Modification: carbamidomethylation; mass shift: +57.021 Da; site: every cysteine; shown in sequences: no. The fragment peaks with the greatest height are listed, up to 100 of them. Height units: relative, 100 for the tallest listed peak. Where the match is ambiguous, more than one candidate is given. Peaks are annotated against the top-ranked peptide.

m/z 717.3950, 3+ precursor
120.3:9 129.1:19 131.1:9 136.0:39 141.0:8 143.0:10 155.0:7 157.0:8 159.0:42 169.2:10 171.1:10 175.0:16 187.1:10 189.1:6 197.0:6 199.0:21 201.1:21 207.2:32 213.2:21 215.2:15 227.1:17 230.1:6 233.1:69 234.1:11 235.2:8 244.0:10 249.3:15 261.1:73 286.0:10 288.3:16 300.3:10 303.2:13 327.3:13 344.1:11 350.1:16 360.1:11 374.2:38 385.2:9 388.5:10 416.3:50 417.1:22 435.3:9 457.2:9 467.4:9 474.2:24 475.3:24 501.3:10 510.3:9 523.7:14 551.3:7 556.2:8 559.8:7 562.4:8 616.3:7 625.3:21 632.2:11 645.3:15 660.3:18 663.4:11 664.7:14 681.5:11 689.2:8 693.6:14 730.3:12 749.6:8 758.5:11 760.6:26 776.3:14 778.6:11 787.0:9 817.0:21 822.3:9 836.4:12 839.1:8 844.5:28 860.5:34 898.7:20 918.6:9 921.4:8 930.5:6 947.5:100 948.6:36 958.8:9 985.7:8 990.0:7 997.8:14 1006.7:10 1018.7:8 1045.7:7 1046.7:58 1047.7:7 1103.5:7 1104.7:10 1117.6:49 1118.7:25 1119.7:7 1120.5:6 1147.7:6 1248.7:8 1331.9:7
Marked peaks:
947.5: y8
1046.7: y9
416.3: y3
1117.6: y10
159.0: b2
136.0: immonium Y
948.6: y8 13C
860.5: y7
760.6: y14++
1118.7: y10 13C
817.0: y15++
898.7: y16++
129.1: y1-H2O
660.3: y5
303.2: y2
1104.7: b11
131.1: a2
616.3: y11++
1331.9: y12
1047.7: y9 13C
230.1: a3
930.5: y8-NH3
Possible peptides:
1. TGVPYITSTLAVSSLEDIRK: confident
Mods: none
Formula: C95H160N24O32
Calculated mass: 2149.1630 Da
Precursor error: +0.1 ppm
Matched intensity: 36%
Cleavages seen: 13 of 19
Protein: L-lactate 2-monooxygenase (MSMEI_3870, I7FNP4)
Organism: Mycolicibacterium smegmatis
Measured neutral mass: 2149.163 Da

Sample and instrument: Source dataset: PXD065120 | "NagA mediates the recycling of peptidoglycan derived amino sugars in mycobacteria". organism=Mycolicibacterium smegmatis. Recorded for this sample: material: whole cells; medium: Middlebrook 7H9; time: mid-exponential phase (OD600 0.8); genotype: nagA deletion mutant. Digested with trypsin. The mass spectrometer used for acquisition was Orbitrap Fusion. MS2 resolution: low (0.5 m/z tolerance).